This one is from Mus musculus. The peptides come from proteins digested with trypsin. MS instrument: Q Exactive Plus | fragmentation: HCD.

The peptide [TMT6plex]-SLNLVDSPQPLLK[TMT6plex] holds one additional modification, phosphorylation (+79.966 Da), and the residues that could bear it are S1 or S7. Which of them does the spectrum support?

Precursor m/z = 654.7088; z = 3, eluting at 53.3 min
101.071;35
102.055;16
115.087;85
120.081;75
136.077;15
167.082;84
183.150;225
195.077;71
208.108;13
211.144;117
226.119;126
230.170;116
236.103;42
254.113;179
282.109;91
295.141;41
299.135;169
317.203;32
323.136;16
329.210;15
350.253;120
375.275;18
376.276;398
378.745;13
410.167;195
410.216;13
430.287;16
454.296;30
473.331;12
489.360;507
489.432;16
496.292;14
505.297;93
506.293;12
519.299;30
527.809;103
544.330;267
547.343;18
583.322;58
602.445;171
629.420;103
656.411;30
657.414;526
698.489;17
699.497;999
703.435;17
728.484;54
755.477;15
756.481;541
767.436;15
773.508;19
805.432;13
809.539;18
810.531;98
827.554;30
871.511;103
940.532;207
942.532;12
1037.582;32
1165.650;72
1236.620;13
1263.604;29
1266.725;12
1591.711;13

The observation of b3 at 544.330, b4 at 657.414 and b5 at 756.481 is consistent with S7 and inconsistent with S1. [TMT6plex]-SLNLVDS[Phospho]PQPLLK[TMT6plex], with S7 as the site.

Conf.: firm
Peak labels:
y1 +K[TMT6plex] 376.276
y2 +L 489.360
y3 +L 602.445
y4 +P 699.497
y4^2 350.253
y5 +Q 827.554
b1 +[TMT6plex]-S 317.203
b2 +L 430.287
b3 +N 544.330
b4 +L 657.414
b5 +V 756.481
b6 +D 871.511
y5-17 810.531
y6-17^2 454.296
b7-98 940.532
b8-98 1037.582
b9-98 1165.650
a4 629.420
a5 728.484
internal PL-28 183.150
internal PL 211.144
internal PQ 226.119
Q immonium 101.071
intact tag 230.170